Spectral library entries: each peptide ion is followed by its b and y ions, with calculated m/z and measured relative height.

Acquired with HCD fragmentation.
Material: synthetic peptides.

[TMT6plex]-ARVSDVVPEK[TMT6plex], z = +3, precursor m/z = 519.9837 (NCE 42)
moz=229.158; I=5; annotation=b2²⁺
moz=301.207; I=1; annotation=b1
moz=301.689; I=9; annotation=y3²⁺
moz=322.208; I=2; annotation=b4²⁺
moz=376.276; I=28; annotation=y1
moz=379.722; I=100; annotation=b5²⁺
moz=429.256; I=13; annotation=b6²⁺
moz=457.308; I=1; annotation=b2
moz=478.790; I=4; annotation=b7²⁺
moz=505.318; I=17; annotation=y2
moz=602.371; I=37; annotation=y3
moz=758.436; I=17; annotation=b5
moz=800.508; I=1; annotation=y5
moz=857.504; I=6; annotation=b6
moz=956.573; I=2; annotation=b7

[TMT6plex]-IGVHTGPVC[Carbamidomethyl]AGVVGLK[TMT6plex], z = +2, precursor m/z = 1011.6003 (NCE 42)
moz=343.254; I=37; annotation=b1
moz=376.276; I=34; annotation=y1
moz=400.276; I=100; annotation=b2
moz=489.360; I=8; annotation=y2
moz=495.800; I=3; annotation=b8²⁺
moz=499.344; I=58; annotation=b3
moz=546.381; I=25; annotation=y3
moz=575.816; I=1; annotation=b9²⁺
moz=636.403; I=26; annotation=b4
moz=645.450; I=13; annotation=y4
moz=737.451; I=7; annotation=b5
moz=744.518; I=2; annotation=y5
moz=794.472; I=8; annotation=b6
moz=801.540; I=3; annotation=y6
moz=872.577; I=3; annotation=y7
moz=891.525; I=1; annotation=b7
moz=990.593; I=2; annotation=b8
moz=1032.607; I=3; annotation=y8
moz=1278.683; I=2; annotation=b11
moz=1285.750; I=1; annotation=y11
moz=1377.751; I=1; annotation=b12

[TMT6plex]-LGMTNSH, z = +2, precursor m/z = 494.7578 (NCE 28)
moz=156.077; I=100; annotation=y1
moz=243.109; I=19; annotation=y2
moz=343.254; I=3; annotation=b1
moz=357.152; I=3; annotation=y3
moz=400.276; I=2; annotation=b2
moz=458.199; I=2; annotation=y4
moz=531.316; I=7; annotation=b3
moz=632.364; I=8; annotation=b4
moz=646.261; I=2; annotation=y6
moz=746.407; I=23; annotation=b5
moz=833.439; I=49; annotation=b6

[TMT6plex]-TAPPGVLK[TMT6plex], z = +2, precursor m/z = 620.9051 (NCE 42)
moz=331.218; I=94; annotation=b1
moz=371.755; I=11; annotation=y5²⁺
moz=376.276; I=54; annotation=y1
moz=402.255; I=95; annotation=b2
moz=420.281; I=28; annotation=y6²⁺
moz=489.360; I=53; annotation=y2
moz=499.308; I=8; annotation=b3
moz=588.428; I=9; annotation=y3
moz=645.450; I=28; annotation=y4
moz=653.382; I=9; annotation=b5
moz=742.502; I=70; annotation=y5
moz=752.450; I=13; annotation=b6
moz=839.555; I=100; annotation=y6
moz=865.534; I=8; annotation=b7
moz=910.592; I=16; annotation=y7

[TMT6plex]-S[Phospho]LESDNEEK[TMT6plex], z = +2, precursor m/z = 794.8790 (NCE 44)
moz=376.276; I=100; annotation=y1
moz=397.169; I=23; annotation=b1
moz=505.318; I=54; annotation=y2
moz=634.361; I=18; annotation=y3
moz=639.295; I=4; annotation=b3
moz=748.404; I=45; annotation=y4
moz=863.431; I=11; annotation=y5
moz=950.463; I=20; annotation=y6
moz=1079.505; I=8; annotation=y7
moz=1192.589; I=6; annotation=y8

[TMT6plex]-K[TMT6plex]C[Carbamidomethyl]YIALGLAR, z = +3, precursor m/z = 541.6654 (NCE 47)
moz=175.119; I=100; annotation=y1
moz=246.156; I=9; annotation=y2
moz=294.218; I=8; annotation=b1²⁺
moz=359.240; I=6; annotation=y3
moz=374.233; I=31; annotation=b2²⁺
moz=416.262; I=22; annotation=y4
moz=455.765; I=51; annotation=b3²⁺
moz=512.307; I=56; annotation=b4²⁺
moz=529.346; I=15; annotation=y5
moz=547.825; I=68; annotation=b5²⁺
moz=587.428; I=5; annotation=b1
moz=600.383; I=32; annotation=y6
moz=604.367; I=13; annotation=b6²⁺
moz=632.878; I=14; annotation=b7²⁺
moz=713.467; I=12; annotation=y7
moz=876.530; I=10; annotation=y8
moz=910.522; I=6; annotation=b3
moz=1036.561; I=14; annotation=y9

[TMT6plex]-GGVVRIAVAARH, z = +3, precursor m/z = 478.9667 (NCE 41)
moz=156.077; I=100; annotation=y1
moz=287.192; I=2; annotation=b1
moz=344.213; I=11; annotation=b2
moz=349.729; I=20; annotation=b5²⁺
moz=383.215; I=3; annotation=y3
moz=406.271; I=2; annotation=b6²⁺
moz=441.790; I=6; annotation=b7²⁺
moz=443.282; I=45; annotation=b3
moz=454.252; I=8; annotation=y4
moz=491.324; I=12; annotation=b8²⁺
moz=526.843; I=23; annotation=b9²⁺
moz=542.350; I=14; annotation=b4
moz=553.320; I=6; annotation=y5
moz=562.361; I=17; annotation=b10²⁺
moz=624.358; I=14; annotation=y6
moz=737.442; I=6; annotation=y7

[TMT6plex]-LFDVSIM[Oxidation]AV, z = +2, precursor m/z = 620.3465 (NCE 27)
moz=118.086; I=6; annotation=y1
moz=189.123; I=38; annotation=y2
moz=336.159; I=65; annotation=y3
moz=343.254; I=3; annotation=b1
moz=449.243; I=6; annotation=y4
moz=490.323; I=3; annotation=b2
moz=536.275; I=2; annotation=y5
moz=605.350; I=16; annotation=b3
moz=704.418; I=34; annotation=b4
moz=791.450; I=85; annotation=b5
moz=904.534; I=100; annotation=b6
moz=1051.570; I=33; annotation=b7
moz=1122.607; I=5; annotation=b8

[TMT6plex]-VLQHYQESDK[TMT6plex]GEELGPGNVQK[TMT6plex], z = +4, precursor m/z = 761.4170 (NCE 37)
moz=302.205; I=2; annotation=y3²⁺
moz=329.239; I=18; annotation=b1
moz=354.224; I=54; annotation=b4²⁺
moz=376.276; I=76; annotation=y1
moz=435.755; I=20; annotation=b5²⁺
moz=436.264; I=26; annotation=y6²⁺
moz=442.323; I=23; annotation=b2
moz=464.774; I=5; annotation=y7²⁺
moz=499.785; I=22; annotation=b6²⁺
moz=504.334; I=98; annotation=y2
moz=562.979; I=7; annotation=b10³⁺
moz=564.306; I=15; annotation=b7²⁺
moz=570.381; I=100; annotation=b3
moz=581.986; I=5; annotation=b11³⁺
moz=603.403; I=31; annotation=y3
moz=607.822; I=3; annotation=b8²⁺
moz=625.000; I=22; annotation=b12³⁺
moz=665.335; I=7; annotation=b9²⁺
moz=668.014; I=42; annotation=b13³⁺
moz=705.709; I=11; annotation=b14³⁺
moz=707.440; I=43; annotation=b4
moz=717.446; I=18; annotation=y4
moz=724.716; I=17; annotation=b15³⁺
moz=725.055; I=17; annotation=y16³⁺
moz=774.467; I=25; annotation=y5
moz=776.074; I=5; annotation=b17³⁺
moz=814.089; I=6; annotation=b18³⁺
moz=843.964; I=5; annotation=b10²⁺
moz=847.111; I=3; annotation=b19³⁺
moz=857.499; I=7; annotation=y12²⁺
moz=870.503; I=11; annotation=b5
moz=871.520; I=29; annotation=y6
moz=915.012; I=5; annotation=y13²⁺
moz=928.541; I=23; annotation=y7
moz=936.996; I=15; annotation=b12²⁺
moz=958.528; I=10; annotation=y14²⁺
moz=998.562; I=4; annotation=b6
moz=1001.518; I=41; annotation=b13²⁺
moz=1023.049; I=9; annotation=y15²⁺
moz=1058.060; I=16; annotation=b14²⁺
moz=1086.571; I=24; annotation=b15²⁺
moz=1087.079; I=32; annotation=y16²⁺
moz=1127.605; I=5; annotation=b7
moz=1163.608; I=5; annotation=b17²⁺
moz=1168.610; I=4; annotation=y17²⁺
moz=1220.629; I=5; annotation=b18²⁺
moz=1329.664; I=10; annotation=b9

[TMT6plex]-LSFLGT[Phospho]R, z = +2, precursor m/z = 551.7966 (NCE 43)
moz=175.119; I=67; annotation=y1
moz=343.254; I=73; annotation=b1
moz=430.286; I=80; annotation=b2
moz=577.355; I=100; annotation=b3
moz=690.439; I=41; annotation=b4
moz=747.460; I=17; annotation=b5